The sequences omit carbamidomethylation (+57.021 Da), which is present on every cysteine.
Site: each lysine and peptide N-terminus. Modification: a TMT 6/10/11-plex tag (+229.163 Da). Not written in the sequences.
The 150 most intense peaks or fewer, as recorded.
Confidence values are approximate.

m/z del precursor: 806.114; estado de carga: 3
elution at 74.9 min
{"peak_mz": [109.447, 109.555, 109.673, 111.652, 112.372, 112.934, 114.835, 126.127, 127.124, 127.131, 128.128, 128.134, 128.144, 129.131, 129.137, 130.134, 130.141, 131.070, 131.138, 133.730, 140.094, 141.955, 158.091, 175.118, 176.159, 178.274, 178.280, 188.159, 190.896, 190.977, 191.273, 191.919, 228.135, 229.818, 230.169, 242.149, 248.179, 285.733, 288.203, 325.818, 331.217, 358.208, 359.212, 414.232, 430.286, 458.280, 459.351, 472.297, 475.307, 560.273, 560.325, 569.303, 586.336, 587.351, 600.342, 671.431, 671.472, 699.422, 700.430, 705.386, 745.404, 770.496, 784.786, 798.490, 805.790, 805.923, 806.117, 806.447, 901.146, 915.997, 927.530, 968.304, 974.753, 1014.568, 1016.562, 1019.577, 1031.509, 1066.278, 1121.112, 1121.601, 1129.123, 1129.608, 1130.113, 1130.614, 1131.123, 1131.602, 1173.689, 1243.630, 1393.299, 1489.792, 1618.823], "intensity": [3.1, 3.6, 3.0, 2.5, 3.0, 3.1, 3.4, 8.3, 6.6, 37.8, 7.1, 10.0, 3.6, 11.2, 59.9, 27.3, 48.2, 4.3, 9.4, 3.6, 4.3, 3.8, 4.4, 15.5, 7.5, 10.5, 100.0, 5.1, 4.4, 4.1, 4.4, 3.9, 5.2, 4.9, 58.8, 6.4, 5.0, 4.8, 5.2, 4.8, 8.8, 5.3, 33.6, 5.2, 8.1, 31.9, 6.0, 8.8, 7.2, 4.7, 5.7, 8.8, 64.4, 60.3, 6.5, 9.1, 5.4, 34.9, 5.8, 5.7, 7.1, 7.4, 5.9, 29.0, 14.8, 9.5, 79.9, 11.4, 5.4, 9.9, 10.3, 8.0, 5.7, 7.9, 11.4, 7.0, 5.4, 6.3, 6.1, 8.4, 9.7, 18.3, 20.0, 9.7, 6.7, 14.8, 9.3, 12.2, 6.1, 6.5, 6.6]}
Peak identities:
ion	m/z
y1 +R	175.118
y2 +L	288.203
y7^2+	472.297
b1 +E	359.212
b2 +V	458.280
b3 +Q	586.336
b13^2+	915.997
y1-17	158.091
y3-17	358.208
a1	331.217
a2	430.286
precursor^3+	806.117
cleaved tag	230.169
reporter ion	126.127
reporter ion	127.124
reporter ion	127.131
reporter ion	128.128
reporter ion	128.134
reporter ion	129.131
reporter ion	129.137
reporter ion	130.134
reporter ion	130.141
reporter ion	131.138
precursor^3+ isotope	806.447
Interpretation: EVQMVESGGDLVKPGGSLR (fairly high, 85%)
Elemental formula: C98[13C]8H180N26[15N]2O33S; Theoretical neutral mass: 2415.3197 Da; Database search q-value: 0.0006; Precursor neutral mass: 2415.320 Da; Order not fixed by the main ion series: M4-V12, P14-S17

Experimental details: Species in the dataset: Canis lupus familiaris and Angiostrongylus vasorum. Recorded for this sample: material: serum; health: healthy; tmt channels: Angiostrongylus vasorum ESP-treated and PBS control, 5 dogs each; extract: post-polymer N-terminal peptides (TAILS). Proteins were proteolysed with trypsin. Mass spectrometer Orbitrap Fusion Lumos, fragmentation HCD.